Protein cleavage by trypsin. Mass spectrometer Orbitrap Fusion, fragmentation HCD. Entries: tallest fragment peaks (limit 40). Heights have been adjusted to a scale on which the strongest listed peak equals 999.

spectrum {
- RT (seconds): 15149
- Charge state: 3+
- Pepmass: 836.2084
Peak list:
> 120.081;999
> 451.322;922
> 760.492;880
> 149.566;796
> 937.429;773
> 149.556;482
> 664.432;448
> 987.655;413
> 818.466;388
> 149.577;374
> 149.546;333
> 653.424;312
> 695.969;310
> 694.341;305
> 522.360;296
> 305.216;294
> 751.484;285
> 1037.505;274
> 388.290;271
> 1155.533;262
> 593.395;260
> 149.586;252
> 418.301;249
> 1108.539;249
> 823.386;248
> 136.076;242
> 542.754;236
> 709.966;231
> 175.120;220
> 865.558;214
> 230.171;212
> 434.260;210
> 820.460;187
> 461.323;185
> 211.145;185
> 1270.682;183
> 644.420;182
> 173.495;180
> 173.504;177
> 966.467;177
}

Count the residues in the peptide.
Length: 16 residues.

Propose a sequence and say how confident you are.
[+304.2071]-IAK[+304.2071]PLSSLTPLIAAAK[+304.2071] - almost certain, 99%

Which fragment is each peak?
whole tag at 305.216 | b(1) at 418.301 | y(1) at 451.322 | b(3)++ at 461.323 | y(2) at 522.360 | y(3) at 593.395 | b(7)-H2O++ at 644.420 | b(7)++ at 653.424 | y(4) at 664.432 | b(8)++ at 709.966 | b(9)-H2O++ at 751.484 | b(9)++ at 760.492 | b(11)++ at 865.558 | y(7) at 987.655

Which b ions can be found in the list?
b1, b3, b7, b8, b9 and b11.

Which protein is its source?
non-specific serine/threonine protein kinase (Pak1, G5E884), residues 522 to 537.

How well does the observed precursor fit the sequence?
The expected m/z is 836.2099, making the error -1.8 ppm.

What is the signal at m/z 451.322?
m/z 451.322 = y(1); the last residue (K), charge 1+.